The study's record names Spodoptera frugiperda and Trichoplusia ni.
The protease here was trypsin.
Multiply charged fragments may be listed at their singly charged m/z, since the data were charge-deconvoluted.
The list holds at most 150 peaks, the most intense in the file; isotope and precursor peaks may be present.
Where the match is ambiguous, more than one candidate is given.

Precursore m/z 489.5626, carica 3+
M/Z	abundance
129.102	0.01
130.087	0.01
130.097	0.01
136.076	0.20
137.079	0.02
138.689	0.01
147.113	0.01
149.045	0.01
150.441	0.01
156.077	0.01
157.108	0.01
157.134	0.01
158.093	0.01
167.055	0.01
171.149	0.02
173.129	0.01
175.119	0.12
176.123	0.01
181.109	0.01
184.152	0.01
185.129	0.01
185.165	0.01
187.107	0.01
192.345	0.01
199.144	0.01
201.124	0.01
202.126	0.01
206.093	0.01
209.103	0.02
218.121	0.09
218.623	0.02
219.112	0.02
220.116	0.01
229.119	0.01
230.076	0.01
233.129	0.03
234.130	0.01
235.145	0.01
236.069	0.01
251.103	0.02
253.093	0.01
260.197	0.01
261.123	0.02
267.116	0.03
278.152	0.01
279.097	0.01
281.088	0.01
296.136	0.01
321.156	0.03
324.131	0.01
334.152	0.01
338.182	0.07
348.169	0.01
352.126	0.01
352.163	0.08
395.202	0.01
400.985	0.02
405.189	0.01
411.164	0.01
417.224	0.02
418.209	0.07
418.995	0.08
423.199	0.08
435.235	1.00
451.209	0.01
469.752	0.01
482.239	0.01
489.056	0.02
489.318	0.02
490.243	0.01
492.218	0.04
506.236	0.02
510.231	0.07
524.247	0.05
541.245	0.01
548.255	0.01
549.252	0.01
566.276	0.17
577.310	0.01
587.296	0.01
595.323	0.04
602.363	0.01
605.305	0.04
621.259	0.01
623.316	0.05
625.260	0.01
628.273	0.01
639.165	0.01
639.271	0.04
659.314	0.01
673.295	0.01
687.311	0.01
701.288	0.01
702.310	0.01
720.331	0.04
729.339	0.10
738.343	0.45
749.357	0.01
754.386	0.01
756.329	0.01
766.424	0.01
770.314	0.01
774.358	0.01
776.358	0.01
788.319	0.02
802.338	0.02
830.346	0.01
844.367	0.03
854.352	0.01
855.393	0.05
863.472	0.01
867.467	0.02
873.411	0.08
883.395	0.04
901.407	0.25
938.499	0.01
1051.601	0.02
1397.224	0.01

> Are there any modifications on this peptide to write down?
No reportable modification.

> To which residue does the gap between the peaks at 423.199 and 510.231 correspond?
The match is serine (S): gap 87.032, residue mass 87.032.

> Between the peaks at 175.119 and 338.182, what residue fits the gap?
It works out to 163.063, which fits tyrosine (Y) (residue mass 163.063).

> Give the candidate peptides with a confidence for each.
VDHASLDYMPYR
How sure: 99%

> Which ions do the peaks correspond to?
175.119 [y1+]; 338.182 [y2+]; 435.235 [y3+]; 218.121 [y3++]; 566.276 [y4+]; 729.339 [y5+]; 844.367 [y6+]; 352.163 [b3+]; 423.199 [b4+]; 510.231 [b5+]; 623.316 [b6+]; 738.343 [b7+]; 901.407 [b8+]; 451.209 [b8++]; 157.108 [y1-H2O+]; 158.093 [y1-NH3+]; 321.156 [y2-NH3+]; 417.224 [y3-H2O+]; 418.209 [y3-NH3+]; 549.252 [y4-NH3+]; 334.152 [b3-H2O+]; 405.189 [b4-H2O+]; 492.218 [b5-H2O+]; 605.305 [b6-H2O+]; 720.331 [b7-H2O+]; 883.395 [b8-H2O+]; 187.107 [a2+]; 395.202 [a4+]; 482.239 [a5+]; 595.323 [a6+]; 873.411 [a8+]; 173.129 [internal SL-CO]; 181.109 [internal HA-CO]; 201.124 [internal SL]; 209.103 [internal HA]; 229.119 [internal LD]; 233.129 [internal PY-CO]; 251.103 [internal DY-CO]; 253.093 [internal DH]; 261.123 [internal PY]; 279.097 [internal DY]; 296.136 [internal HAS]; 324.131 [internal DHA]; 411.164 [internal DHAS]; 136.076 [imm Y]; 137.079 [imm Y isotope]; 176.123 [y1+ isotope]; 202.126 [internal SL isotope]; 218.623 [y3++ isotope]; 234.130 [internal PY-CO isotope]

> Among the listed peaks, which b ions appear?
b3, b4, b5, b6, b7 and b8.

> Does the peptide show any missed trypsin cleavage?
No.